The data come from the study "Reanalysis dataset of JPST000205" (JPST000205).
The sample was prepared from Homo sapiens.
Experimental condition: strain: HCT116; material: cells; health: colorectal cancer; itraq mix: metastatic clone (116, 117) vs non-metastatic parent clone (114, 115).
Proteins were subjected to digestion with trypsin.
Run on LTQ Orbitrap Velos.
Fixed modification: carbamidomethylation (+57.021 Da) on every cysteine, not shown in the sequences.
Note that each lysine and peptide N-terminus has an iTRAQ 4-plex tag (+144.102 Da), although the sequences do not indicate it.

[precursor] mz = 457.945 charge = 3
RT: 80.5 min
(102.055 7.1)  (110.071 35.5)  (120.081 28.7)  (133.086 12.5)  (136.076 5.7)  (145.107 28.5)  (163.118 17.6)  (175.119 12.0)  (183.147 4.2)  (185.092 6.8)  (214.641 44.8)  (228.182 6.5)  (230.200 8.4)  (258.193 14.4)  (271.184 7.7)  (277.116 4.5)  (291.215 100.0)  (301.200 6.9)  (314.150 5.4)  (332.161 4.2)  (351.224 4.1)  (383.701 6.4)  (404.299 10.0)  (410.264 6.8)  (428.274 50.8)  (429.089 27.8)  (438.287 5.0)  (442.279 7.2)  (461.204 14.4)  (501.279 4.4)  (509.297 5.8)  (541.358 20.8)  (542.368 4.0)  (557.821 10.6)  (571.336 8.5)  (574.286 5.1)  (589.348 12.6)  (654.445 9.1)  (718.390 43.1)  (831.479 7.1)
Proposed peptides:
1. LPSFELLHK, 99%
Modifications: only the fixed ones
Intensity explained: 74%
Cleavages seen: 8 of 8
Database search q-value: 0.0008
Taxon: Homo sapiens
Precursor neutral mass: 1370.813 Da
Residues the ladder does not order: none
Explained peaks:
291.215 y1
428.274 y2
214.641 y2^2
541.358 y3
271.184 y3^2
654.445 y4
509.297 y7^2
557.821 y8^2
258.193 b1
442.279 b3
589.348 b4
718.390 b5
831.479 b6
410.264 y2-H2O
571.336 b4-H2O
230.200 a1
185.092 internal PS
314.150 internal PSF-H2O
332.161 internal PSF
461.204 internal PSFE
574.286 internal PSFEL
102.055 imm E
110.071 imm H
120.081 imm F